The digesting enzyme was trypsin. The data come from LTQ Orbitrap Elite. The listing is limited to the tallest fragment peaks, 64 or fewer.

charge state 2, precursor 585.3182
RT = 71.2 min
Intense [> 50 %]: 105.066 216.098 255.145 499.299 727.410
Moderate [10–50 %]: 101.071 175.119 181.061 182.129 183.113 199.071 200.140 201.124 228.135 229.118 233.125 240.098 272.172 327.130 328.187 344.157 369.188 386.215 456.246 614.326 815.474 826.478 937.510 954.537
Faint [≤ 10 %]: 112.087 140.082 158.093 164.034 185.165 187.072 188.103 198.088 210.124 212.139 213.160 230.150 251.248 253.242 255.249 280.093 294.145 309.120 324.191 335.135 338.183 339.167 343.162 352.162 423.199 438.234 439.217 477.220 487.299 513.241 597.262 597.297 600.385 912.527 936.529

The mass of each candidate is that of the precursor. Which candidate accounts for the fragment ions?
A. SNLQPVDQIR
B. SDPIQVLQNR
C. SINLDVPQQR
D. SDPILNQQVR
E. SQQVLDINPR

It is E, SQQVLDINPR. b and y ions matched in the spectrum: 2 for A, 1 for B, 2 for C, 1 for D and 10 for E.

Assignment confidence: 99%
Identified fragments:
  175.119 y(1)
  272.172 y(2)
  386.215 y(3)
  499.299 y(4)
  614.326 y(5)
  727.410 y(6)
  826.478 y(7)
  954.537 y(8)
  216.098 b(2)
  344.157 b(3)
  158.093 y(1)-NH3
  255.145 y(2)-NH3
  369.188 y(3)-NH3
  597.297 y(5)-NH3
  936.529 y(8)-H2O
  937.510 y(8)-NH3
  198.088 b(2)-H2O
  199.071 b(2)-NH3
  327.130 b(3)-NH3
  188.103 a(2)
  185.165 int VL-CO
  200.140 int QV-CO
  201.124 int LD-CO
  213.160 int VL
  228.135 int QV
  229.118 int LD
  328.187 int VLD
  343.162 int DIN
  456.246 int QVLD
  101.071 Imm-Q
  112.087 Imm-R-NH3